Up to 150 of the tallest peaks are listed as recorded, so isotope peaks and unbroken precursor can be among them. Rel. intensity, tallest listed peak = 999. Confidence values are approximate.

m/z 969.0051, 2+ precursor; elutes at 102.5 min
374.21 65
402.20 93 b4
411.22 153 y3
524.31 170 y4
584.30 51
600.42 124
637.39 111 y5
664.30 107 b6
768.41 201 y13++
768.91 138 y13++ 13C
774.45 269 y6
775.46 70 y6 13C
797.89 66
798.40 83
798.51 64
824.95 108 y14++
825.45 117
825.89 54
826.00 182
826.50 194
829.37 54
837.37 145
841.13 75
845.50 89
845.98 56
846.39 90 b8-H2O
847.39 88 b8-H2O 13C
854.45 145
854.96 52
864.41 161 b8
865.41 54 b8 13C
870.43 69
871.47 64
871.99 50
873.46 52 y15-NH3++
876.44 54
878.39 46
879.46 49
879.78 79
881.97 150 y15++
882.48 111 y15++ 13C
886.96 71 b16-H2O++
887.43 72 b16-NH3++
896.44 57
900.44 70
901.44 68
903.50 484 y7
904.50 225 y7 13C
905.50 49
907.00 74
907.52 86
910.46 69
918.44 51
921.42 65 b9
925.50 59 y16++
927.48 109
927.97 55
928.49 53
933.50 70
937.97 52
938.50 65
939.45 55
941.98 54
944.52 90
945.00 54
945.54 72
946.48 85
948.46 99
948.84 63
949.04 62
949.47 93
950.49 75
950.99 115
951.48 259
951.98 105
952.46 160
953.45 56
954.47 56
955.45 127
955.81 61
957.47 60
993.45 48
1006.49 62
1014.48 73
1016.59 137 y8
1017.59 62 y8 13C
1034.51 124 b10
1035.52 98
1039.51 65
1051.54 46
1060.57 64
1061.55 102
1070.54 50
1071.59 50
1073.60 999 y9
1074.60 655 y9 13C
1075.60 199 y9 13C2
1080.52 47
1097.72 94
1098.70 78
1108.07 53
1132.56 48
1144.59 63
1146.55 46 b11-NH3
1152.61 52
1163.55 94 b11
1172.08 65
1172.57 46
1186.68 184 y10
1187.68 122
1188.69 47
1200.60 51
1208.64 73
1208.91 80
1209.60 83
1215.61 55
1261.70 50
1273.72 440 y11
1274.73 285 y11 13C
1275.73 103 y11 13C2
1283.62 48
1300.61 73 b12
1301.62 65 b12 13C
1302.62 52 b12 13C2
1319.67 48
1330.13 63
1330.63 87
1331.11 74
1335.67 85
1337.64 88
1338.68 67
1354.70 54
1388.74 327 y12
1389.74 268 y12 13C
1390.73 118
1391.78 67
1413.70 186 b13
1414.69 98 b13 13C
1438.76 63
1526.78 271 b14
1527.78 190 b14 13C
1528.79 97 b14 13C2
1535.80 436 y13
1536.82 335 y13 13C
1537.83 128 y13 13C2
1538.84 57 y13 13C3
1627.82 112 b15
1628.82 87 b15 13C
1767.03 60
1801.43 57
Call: SSNIFDSLGIEHLLTYK [firm, 99%]
Modified residues: none; Elemental formula: C88H137N21O28; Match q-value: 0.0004; Observed mass: 1935.996 Da

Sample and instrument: Protein digestion was performed with trypsin. The fragmentation method was CID, and the measurements were made on LTQ Orbitrap Velos.